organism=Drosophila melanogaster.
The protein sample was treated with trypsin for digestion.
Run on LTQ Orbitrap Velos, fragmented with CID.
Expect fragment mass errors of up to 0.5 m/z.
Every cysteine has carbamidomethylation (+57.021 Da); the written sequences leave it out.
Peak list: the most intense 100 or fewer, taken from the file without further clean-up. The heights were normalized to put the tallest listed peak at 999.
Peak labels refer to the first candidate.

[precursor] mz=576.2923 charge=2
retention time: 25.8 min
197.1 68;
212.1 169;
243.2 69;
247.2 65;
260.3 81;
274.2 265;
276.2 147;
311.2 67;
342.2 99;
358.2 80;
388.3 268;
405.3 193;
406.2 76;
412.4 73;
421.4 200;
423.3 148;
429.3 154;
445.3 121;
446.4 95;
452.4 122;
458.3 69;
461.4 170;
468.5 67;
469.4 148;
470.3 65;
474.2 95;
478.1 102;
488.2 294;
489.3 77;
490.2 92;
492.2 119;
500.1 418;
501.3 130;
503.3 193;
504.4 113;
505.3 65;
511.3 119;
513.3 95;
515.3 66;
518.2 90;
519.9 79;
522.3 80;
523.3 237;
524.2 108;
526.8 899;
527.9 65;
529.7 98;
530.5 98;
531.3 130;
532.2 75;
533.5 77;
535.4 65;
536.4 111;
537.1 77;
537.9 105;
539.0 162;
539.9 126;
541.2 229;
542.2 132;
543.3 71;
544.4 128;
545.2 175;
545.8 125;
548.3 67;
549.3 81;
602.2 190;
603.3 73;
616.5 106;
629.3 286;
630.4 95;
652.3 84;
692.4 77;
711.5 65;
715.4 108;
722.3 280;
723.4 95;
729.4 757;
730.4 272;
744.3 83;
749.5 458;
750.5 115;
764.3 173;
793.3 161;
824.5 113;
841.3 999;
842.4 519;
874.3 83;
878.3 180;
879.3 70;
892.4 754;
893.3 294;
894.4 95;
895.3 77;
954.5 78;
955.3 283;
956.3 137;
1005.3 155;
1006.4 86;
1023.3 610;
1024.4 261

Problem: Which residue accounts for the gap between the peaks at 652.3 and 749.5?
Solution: The match is proline (P): gap 97.2, residue mass 97.1.

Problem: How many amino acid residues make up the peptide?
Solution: Its length is 10 residues.

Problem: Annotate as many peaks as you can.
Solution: 274.2 = y2, 500.1 = y4, 629.3 = y5, 744.3 = y6, 841.3 = y7, 421.4 = y7++, 955.3 = y8, 526.8 = y9++, 197.1 = b2, 311.2 = b3, 523.3 = b5, 652.3 = b6, 749.5 = b7, 878.3 = b8, 501.3 = y4 iso1, 524.2 = b5 iso1, 630.4 = y5 iso1, 750.5 = b7 iso1, 842.4 = y7 iso1, 879.3 = b8 iso1, 956.3 = y8 iso1

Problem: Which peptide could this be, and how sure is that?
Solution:
1. VPNPDEPEVR (0.90)

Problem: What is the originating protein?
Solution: Uncharacterized protein, isoform C (Dmel\CG6454, Q8IMW9), residues 884 to 893; it is shared, with other genes numbering 1.

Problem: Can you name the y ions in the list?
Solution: y2, y4, y5, y6, y7, y8 and y9.